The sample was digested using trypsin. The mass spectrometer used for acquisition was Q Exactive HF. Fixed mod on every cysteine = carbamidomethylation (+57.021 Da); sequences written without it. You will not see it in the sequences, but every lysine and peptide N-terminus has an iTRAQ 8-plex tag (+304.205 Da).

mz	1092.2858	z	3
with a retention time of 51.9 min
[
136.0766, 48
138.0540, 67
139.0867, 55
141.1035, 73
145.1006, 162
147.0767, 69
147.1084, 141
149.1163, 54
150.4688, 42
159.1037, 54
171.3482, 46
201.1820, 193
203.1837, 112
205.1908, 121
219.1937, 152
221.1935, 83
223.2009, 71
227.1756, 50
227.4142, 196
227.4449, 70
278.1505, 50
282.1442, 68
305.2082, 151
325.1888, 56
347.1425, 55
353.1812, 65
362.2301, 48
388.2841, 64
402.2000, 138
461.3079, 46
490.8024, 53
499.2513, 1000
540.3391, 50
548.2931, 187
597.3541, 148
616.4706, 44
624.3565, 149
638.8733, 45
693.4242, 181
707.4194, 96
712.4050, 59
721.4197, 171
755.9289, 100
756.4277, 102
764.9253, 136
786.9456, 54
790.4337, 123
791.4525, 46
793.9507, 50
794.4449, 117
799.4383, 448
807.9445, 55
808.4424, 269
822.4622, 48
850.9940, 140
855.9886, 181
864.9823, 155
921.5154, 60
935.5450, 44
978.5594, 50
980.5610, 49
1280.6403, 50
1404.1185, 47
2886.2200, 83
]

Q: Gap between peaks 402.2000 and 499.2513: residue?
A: Here the gap is 97.0513, a match for proline (P) with its residue mass of 97.0528.

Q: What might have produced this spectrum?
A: {"GADKVNTFSSLLLEPYKPPSAQ": 0.99}

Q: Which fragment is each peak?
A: 499.2513 -> y5; 799.4383 -> b10-H2O++; 808.4424 -> b10++; 548.2931 -> b3; 855.9886 -> b11-H2O++; 721.4197 -> b8++; 864.9823 -> b11++; 305.2082 -> intact tag; 597.3541 -> b6++; 402.2000 -> y4; 764.9253 -> b9++; 756.4277 -> b9-NH3++; 755.9289 -> b9-H2O++; 147.0767 -> y1; 282.1442 -> PPS internal; 353.1812 -> PPSA internal; 921.5154 -> b12++; 712.4050 -> b8-H2O++; 490.8024 -> b4++; 227.1756 -> LL internal; 540.3391 -> b5++; 362.2301 -> b1; 136.0766 -> imm Y; 822.4622 -> EPYK internal; 638.8733 -> b7-H2O++

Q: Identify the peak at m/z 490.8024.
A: What appears at m/z 490.8024 is b4++, namely the first 4 residues (GADK), charge 2+.

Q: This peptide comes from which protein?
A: Guided entry of tail-anchored proteins factor 3, ATPase (GET3, A0A452FRM6), residues 327 to 348.